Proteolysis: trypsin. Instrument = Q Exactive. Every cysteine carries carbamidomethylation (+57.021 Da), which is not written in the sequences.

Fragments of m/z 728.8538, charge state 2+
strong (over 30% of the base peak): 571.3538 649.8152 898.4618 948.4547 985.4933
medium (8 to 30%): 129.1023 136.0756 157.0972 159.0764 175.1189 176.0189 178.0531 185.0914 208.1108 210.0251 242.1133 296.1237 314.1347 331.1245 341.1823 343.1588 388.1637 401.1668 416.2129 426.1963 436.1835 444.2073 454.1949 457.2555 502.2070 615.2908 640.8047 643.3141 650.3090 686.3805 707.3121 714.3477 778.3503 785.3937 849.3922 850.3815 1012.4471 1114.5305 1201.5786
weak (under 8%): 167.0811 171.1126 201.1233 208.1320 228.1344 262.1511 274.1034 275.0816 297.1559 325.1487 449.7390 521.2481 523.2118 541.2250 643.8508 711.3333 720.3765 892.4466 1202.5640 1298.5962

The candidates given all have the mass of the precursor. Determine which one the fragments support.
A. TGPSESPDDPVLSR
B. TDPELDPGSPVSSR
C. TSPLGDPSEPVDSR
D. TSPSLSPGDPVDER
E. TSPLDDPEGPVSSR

Choose A, TGPSESPDDPVLSR.

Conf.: 90%
Assigned peaks:
y1 +R: 175.1189
y2 +S: 262.1511
y5 +PVL: 571.3538
y6 +D: 686.3805
y8 +PD: 898.4618
y8^2+: 449.7390
y9 +S: 985.4933
y10 +E: 1114.5305
y11 +S: 1201.5786
y12^2+ +P: 649.8152
b2 +TG: 159.0764
b4 +PS: 343.1588
y12-H2O^2+: 640.8047
b4-H2O: 325.1487
b5-H2O: 454.1949
b6-H2O: 541.2250
a3: 228.1344
int. PS-CO: 157.0972
int. PS-H2O: 167.0811
int. PS: 185.0914
int. LS: 201.1233
int. GPS: 242.1133
int. PSE-H2O: 296.1237
int. PSE: 314.1347
int. PSES: 401.1668
Apparently also in the isolation window: TGDGLYAAADQM[+15.9949]AR, 2+, precursor 728.33. Ions: b3 274.1034, b4 331.1245, b5 444.2073, y4 521.2481, y6 707.3121, y7 778.3503, y8 849.3922, y9 1012.4471